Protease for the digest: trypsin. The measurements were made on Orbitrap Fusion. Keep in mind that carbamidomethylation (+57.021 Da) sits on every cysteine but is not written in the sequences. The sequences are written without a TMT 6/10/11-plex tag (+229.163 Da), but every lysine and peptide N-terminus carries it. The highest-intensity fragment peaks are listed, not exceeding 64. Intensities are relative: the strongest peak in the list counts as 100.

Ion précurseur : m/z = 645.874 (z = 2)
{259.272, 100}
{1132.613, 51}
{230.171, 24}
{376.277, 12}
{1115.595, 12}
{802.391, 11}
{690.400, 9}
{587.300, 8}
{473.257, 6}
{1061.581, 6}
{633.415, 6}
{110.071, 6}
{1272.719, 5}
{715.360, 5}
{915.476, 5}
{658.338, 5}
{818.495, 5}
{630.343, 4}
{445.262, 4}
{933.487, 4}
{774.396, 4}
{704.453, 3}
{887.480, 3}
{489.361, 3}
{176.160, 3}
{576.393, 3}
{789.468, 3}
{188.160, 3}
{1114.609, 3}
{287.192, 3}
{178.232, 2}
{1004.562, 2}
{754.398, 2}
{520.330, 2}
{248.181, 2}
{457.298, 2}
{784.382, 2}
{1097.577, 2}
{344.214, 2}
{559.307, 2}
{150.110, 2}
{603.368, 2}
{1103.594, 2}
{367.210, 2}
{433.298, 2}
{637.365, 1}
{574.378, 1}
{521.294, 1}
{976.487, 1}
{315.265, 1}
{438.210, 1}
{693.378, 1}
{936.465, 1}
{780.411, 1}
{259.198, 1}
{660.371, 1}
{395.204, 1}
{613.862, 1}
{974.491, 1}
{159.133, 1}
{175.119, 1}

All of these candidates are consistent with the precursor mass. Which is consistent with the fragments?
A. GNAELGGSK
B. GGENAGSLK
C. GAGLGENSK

Best fit: B

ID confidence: firm, 99%
Peak assignments:
mz,ion
230.171,tag ion
259.198,a1
287.192,b1
344.214,b2
376.277,y1
445.262,a3
473.257,b3
489.361,y2
559.307,a4
576.393,y3
587.300,b4
630.343,a5
633.415,y4
637.365,precursor-NH3++
658.338,b5
704.453,y5
715.360,b6
774.396,a7
784.382,b7-H2O
802.391,b7
818.495,y6
887.480,a8
915.476,b8
1004.562,y8